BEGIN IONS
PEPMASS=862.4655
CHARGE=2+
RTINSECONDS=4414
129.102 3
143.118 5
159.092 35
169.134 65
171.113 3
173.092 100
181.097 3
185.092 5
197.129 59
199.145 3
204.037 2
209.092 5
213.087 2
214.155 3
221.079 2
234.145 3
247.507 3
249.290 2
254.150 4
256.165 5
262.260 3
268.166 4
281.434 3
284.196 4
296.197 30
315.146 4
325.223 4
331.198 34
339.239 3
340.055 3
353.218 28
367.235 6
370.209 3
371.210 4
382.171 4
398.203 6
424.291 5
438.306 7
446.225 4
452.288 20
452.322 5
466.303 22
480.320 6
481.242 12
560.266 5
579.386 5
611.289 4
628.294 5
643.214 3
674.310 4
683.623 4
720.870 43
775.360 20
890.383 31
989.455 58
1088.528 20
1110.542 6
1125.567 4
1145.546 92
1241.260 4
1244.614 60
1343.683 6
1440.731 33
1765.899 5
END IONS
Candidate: LGIPVVGVVDTNNDPSK
ID confidence: confident
Mods: none
Elemental formula: C75H126N20O26
Calculated mass: 1722.9152 Da
Mass error: +0.7 ppm
Protein's organism: Candidatus Thiodictyon
Measured neutral mass: 1722.916 Da
Order not fixed by the main ion series: L1-G2, S16-K17
Labelled peaks:
234.145,y2+ +SK
331.198,y3+ +P
446.225,y4+ +D
560.266,y5+ +N
674.310,y6+ +N
775.360,y7+ +T
890.383,y8+ +D
989.455,y9+ +V
1088.528,y10+ +V
1145.546,y11+ +G
1244.614,y12+ +V
1343.683,y13+ +V
1440.731,y14+ +P
720.870,y14++
171.113,b2+ +LG
284.196,b3+ +I
480.320,b5+ +PV
579.386,b6+ +V
129.102,y1-H2O+
143.118,a2+
452.322,a5+
169.134,internal PV-CO
185.092,internal PS
197.129,internal PV
199.145,internal VV
213.087,internal DP
256.165,internal VVG
268.166,internal GIP
296.197,internal PVV
353.218,internal PVVG
367.235,internal GIPV
452.288,internal PVVGV

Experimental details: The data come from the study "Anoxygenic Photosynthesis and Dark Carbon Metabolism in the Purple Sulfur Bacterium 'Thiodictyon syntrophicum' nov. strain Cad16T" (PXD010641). The sample material stems from Candidatus Thiodictyon syntrophicum str. Cad16. The digestion used trypsin. Instrument: Q Exactive (fragmentation by HCD).